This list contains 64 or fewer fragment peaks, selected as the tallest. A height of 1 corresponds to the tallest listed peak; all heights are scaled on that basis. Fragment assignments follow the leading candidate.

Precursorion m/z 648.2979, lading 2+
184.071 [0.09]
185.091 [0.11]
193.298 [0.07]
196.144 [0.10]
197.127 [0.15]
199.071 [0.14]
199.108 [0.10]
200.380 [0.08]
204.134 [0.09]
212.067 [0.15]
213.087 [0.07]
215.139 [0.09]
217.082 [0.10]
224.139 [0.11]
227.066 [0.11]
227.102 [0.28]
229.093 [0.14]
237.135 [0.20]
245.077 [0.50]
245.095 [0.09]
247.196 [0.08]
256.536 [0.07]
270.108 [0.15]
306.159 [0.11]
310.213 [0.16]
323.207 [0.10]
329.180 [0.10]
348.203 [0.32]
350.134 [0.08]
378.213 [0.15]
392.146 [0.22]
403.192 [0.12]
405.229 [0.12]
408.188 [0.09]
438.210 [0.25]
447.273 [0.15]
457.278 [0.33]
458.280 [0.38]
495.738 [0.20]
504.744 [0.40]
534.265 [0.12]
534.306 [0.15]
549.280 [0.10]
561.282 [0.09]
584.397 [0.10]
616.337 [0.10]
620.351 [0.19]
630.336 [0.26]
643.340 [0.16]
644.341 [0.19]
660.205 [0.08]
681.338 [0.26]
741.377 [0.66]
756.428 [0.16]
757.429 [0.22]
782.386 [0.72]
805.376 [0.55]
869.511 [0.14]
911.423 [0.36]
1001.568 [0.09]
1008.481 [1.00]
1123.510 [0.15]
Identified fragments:
306.159 → y2
405.229 → y3
534.265 → y4
681.338 → y5
782.386 → y6
911.423 → y7
1008.481 → y8
504.744 → y8++
1123.510 → y9
495.738 → y8-H2O++
270.108 → b3-H2O
Peptide matches:
  ATDPETFEVMR - very high
Elemental formula: C55H86N14O20S; Monoisotopic mass: 1294.5864 Da; Mass error: -3.9 ppm; Share of listed intensity explained: 29%; Backbone bonds with an ion: 8 of 10; Protein match: Phosphoenolpyruvate carboxylase (ppc, Q8KBZ2); Position in protein: 771-781; Observed mass: 1294.581 Da; Order not fixed by the main ion series: A1-T2, M10-R11
Likely also present: NNPVLIGEPGVGK (2+, m/z 647.36): y2 204.134, b2 229.093, y5 457.278, y7 643.340, y8 756.428, y9 869.511

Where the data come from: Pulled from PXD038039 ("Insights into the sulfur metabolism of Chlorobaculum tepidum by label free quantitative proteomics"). The sample was sourced from Chlorobaculum tepidum TLS. Sample details: material: whole cell lysate; time: 40 hours post incubation. The digest was prepared with trypsin. MS2 fragmentation method: HCD.